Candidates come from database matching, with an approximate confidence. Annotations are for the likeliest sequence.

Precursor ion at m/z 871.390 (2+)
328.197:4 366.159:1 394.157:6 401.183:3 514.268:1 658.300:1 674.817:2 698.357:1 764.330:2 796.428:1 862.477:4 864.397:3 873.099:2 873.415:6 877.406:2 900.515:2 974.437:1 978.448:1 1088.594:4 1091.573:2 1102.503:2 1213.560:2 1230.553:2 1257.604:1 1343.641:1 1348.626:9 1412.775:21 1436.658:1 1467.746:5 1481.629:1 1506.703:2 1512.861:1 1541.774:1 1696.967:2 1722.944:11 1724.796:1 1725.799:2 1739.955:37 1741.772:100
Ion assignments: 1348.626: y11, 674.817: y11^2, 394.157: b3 +C[Pyro-carbamidomethyl]IH, 764.330: b6 +PC[Carbamidomethyl]I, 877.406: b7 +I, 978.448: b8 +T, 1481.629: b12, 366.159: a3, 1741.772: precursor
Peptide call: C[Pyro-carbamidomethyl]IHPC[Carbamidomethyl]IITEENMNK (40%); or none of these (60%)

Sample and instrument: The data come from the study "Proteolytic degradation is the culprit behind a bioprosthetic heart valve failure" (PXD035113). Source species: Homo sapiens. The enzyme used for digestion was trypsin. Which instrument? maXis.